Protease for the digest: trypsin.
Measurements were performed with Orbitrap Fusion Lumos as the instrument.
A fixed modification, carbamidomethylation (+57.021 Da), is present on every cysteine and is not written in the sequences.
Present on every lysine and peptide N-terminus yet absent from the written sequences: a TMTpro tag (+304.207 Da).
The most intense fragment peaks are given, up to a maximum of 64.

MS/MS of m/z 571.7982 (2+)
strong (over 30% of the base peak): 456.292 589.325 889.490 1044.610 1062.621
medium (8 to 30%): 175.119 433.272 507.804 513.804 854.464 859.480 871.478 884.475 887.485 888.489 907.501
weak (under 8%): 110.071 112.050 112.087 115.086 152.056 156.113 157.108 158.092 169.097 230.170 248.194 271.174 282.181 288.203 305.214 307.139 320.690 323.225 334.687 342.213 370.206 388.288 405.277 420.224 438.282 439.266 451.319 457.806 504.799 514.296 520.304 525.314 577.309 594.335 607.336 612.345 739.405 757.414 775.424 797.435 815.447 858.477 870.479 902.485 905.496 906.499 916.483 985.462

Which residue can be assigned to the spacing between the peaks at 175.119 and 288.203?
The separation is 113.084, consistent with leucine or isoleucine (L/I) at residue mass 113.084.

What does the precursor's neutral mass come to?
Mass (neutral) 1141.582 Da, computed as (m/z − 1.00728) × 2.

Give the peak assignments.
[(175.119, "y1"), (288.203, "y2"), (456.292, "y4"), (433.272, "b1"), (520.304, "b2"), (157.108, "y1-H2O"), (158.092, "y1-NH3"), (271.174, "y2-NH3"), (342.213, "y3-NH3"), (438.282, "y4-H2O"), (439.266, "y4-NH3"), (525.314, "y5-H3PO4"), (612.345, "y6-H3PO4"), (589.325, "b3-H3PO4"), (757.414, "b5-H3PO4"), (405.277, "a1"), (282.181, "internal PAL"), (112.087, "R-NH3 immonium"), (305.214, "whole tag")]

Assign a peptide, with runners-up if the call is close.
1. QSS(+79.97)PALR - 0.99

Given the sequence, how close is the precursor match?
The error is +0.1 ppm, given a calculated m/z of 571.7981.

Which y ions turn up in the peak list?
y1, y2 and y4.